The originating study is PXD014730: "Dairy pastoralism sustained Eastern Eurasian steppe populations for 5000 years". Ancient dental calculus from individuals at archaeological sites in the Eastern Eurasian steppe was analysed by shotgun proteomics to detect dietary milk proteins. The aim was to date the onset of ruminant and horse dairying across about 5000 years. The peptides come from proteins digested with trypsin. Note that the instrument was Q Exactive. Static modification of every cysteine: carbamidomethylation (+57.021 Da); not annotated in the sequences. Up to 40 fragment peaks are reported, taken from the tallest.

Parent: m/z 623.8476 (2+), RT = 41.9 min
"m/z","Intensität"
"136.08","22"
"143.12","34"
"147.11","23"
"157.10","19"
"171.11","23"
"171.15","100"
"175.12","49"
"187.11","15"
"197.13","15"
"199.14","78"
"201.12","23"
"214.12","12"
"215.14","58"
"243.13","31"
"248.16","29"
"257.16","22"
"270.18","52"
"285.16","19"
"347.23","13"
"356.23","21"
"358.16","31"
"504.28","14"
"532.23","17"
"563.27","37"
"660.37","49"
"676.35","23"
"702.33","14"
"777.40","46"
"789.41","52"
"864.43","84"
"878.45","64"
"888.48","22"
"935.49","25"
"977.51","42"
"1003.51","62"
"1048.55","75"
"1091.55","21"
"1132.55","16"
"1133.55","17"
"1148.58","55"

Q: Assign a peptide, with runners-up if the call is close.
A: VVAVTDTDVVTK 0.98

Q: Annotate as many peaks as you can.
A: 147.11 -> y1 +K, 248.16 -> y2 +T, 347.23 -> y3 +V, 777.40 -> y7, 878.45 -> y8 +T, 977.51 -> y9 +V, 1048.55 -> y10 +A, 199.14 -> b2 +VV, 270.18 -> b3 +A, 171.15 -> a2

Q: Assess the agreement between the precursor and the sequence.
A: Theoretical m/z = 623.8481, thus error = -0.8 ppm.